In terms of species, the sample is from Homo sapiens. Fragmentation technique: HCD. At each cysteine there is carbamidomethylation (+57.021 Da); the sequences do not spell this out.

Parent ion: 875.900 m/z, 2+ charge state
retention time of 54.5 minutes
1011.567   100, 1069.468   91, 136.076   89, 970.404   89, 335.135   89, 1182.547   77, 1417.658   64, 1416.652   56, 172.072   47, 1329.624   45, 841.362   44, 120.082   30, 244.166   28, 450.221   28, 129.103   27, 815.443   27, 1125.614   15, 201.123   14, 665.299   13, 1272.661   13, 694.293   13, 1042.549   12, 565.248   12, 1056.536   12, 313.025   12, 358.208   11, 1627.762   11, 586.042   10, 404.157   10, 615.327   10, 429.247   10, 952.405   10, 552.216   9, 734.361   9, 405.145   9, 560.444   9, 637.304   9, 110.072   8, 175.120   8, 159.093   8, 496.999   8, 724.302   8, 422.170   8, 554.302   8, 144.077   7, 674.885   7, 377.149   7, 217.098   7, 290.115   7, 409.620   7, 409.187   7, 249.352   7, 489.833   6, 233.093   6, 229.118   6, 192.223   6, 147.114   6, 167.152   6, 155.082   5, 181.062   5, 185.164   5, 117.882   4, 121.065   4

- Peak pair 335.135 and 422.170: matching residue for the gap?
  The separation is 87.035, consistent with serine (S) at residue mass 87.032.

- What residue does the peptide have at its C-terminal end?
  Lysine (K).

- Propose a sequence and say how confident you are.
  #1 NGYSFLVEFEDSTDK: 99%

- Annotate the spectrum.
  120.082 Imm-F
129.103 y1-H2O
136.076 Imm-Y
144.077 a2
147.114 y1
172.072 b2
201.123 int. VE-CO
229.118 int. VE
335.135 b3
404.157 b4-H2O
405.145 b4-NH3
422.170 b4
450.221 y4
552.216 b5-NH3
565.248 y5
665.299 b6-NH3
694.293 y6
841.362 y7
952.405 y8-H2O
970.404 y8
1069.468 y9
1182.547 y10
1329.624 y11
1416.652 y12
1417.658 y12 isotope

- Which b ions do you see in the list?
  b2, b3 and b4.

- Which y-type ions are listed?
  y1, y4, y5, y6, y7, y8, y9, y10, y11 and y12.

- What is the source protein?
  Carbonic anhydrase 5B, mitochondrial (CA5B, Q9Y2D0), residues 98 to 112.